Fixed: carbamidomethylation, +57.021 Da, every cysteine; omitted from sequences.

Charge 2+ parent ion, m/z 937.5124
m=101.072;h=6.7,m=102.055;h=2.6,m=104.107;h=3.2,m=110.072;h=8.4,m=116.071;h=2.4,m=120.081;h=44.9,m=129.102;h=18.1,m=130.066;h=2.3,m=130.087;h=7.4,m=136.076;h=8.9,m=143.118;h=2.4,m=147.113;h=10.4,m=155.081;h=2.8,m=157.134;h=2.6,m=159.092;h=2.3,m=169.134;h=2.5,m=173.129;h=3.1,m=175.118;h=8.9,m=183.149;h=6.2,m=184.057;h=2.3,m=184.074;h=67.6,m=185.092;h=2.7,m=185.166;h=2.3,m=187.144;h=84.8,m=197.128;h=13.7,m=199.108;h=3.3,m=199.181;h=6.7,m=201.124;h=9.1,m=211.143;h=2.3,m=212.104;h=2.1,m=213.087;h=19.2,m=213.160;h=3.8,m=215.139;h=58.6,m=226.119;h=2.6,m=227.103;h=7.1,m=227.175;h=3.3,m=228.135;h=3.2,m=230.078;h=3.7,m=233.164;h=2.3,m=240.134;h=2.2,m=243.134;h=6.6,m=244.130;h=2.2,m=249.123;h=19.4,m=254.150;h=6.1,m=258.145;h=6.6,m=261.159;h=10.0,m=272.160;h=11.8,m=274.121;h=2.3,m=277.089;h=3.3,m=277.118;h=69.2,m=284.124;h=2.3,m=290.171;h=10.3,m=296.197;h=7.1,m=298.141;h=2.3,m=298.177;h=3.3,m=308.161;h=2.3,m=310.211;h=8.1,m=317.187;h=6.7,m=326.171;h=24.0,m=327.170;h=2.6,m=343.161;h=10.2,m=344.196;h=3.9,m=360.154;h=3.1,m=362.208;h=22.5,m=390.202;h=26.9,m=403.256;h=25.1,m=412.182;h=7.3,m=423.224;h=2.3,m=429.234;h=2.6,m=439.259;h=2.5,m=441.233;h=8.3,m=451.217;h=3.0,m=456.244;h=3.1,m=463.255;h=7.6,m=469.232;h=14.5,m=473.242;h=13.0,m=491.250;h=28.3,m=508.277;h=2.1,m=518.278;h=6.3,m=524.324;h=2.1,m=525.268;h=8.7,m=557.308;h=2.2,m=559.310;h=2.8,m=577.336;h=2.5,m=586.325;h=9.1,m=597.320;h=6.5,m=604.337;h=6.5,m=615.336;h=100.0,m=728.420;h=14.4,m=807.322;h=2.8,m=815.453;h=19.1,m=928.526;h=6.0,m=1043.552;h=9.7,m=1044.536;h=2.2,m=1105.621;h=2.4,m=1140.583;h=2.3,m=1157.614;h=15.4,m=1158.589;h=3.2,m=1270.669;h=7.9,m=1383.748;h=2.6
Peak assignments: [(147.113, "y1 +K"), (290.171, "y2 +E[Methyl]"), (403.256, "y3 +L"), (518.278, "y4 +D"), (615.336, "y5 +P"), (728.420, "y6 +L"), (815.453, "y7 +S"), (928.526, "y8 +L"), (1043.552, "y9 +D"), (1157.614, "y10 +N"), (215.139, "b2 +TI"), (362.208, "b3 +F"), (491.250, "b4 +E"), (604.337, "b5 +I"), (129.102, "y1-H2O"), (130.087, "y1-NH3"), (272.160, "y2-H2O"), (597.320, "y5-H2O"), (1140.583, "y10-NH3"), (197.128, "b2-H2O"), (344.196, "b3-H2O"), (473.242, "b4-H2O"), (586.325, "b5-H2O"), (187.144, "a2"), (463.255, "a4"), (173.129, "int(LS-CO)"), (183.149, "int(LP-CO)"), (185.092, "int(PD-CO)"), (199.181, "int(IL-CO)"), (201.124, "int(LS)"), (211.143, "int(LP)"), (213.087, "int(PD)"), (227.175, "int(IL)"), (228.135, "int(LN)"), (230.078, "int(ND)"), (233.164, "int(IF-CO)"), (243.134, "int(EI)"), (249.123, "int(FE-CO)"), (261.159, "int(IF)"), (277.118, "int(FE)"), (298.177, "int(SLP)"), (326.171, "int(LPD)"), (343.161, "int(LND)"), (390.202, "int(IFE)"), (429.234, "int(DLSL)"), (439.259, "int(LPDL)"), (456.244, "int(ILND)"), (469.232, "int(PDLE[Methyl])"), (102.055, "imm. E"), (120.081, "imm. F")]
Shortlist:
* TIFEILNDLSLPDLE[Methyl]K [0.90]
Modified residues: methylation on E15
Chemical formula: C86H140N18O28
Theoretical neutral mass: 1873.0084 Da
Bonds covered: 14 of 15
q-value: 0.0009
Source protein: Methylenetetrahydrofolate reductase 1 (NCU07690, Q7S830)
Protein's organism: Neurospora crassa
Measured neutral mass: 1873.010 Da

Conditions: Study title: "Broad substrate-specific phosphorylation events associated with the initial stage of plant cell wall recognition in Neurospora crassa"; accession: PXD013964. Biological source: Neurospora crassa. Conditions of this sample: strain: FGSC 2489; genotype: wild type; medium: Vogel's salts, pre-grown on 2% sucrose; treatment: D-galacturonic acid + L-rhamnose; dose: 1 mM each; time: 2 minute. Digestion enzyme: trypsin. Acquisition instrument: Q Exactive.